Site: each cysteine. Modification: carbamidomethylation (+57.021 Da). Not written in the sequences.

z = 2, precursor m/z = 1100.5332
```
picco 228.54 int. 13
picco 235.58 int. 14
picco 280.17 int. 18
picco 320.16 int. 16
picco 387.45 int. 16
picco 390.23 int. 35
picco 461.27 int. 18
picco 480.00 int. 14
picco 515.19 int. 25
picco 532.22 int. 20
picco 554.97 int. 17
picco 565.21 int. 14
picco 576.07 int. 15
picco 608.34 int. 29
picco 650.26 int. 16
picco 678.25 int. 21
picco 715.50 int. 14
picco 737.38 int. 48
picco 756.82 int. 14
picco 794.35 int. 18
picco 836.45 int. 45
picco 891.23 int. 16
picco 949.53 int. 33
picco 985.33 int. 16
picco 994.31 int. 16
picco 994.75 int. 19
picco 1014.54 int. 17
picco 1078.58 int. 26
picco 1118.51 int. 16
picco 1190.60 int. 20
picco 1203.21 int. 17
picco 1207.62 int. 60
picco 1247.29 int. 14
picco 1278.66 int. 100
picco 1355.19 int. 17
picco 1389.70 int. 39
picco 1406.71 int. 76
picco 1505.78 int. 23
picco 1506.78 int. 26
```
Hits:
* VYGM[Oxidation]NNVQAEELVEFASGVK [almost certain]
Modifications: oxidation on M4; Bonds covered: 12 of 19; Protein match: ATP synthase subunit alpha (CTHT_0073120, G0SHR7); Location: 82-101; Protein's organism: Chaetomium thermophilum; Observed mass: 2199.052 Da; Stretches of unproven order: V1-G3, M4-N6, S17-K20
Fragment ions: 320.16 is b3; 390.23 is y4; 461.27 is y5; 608.34 is y6; 678.25 is b6-17; 737.38 is y7; 794.35 is b7; 836.45 is y8; 949.53 is y9; 1078.58 is y10; 1190.60 is y11-17; 1207.62 is y11; 1278.66 is y12; 1389.70 is y13-17; 1406.71 is y13; 1505.78 is y14; 1506.78 is y14 M+1

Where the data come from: Sample species: Thermochaetoides thermophila. Experimental condition: material: purified mitochondrial complex I. The proteins were cleaved with trypsin. MS/MS on Orbitrap Fusion Lumos, fragmentation by HCD.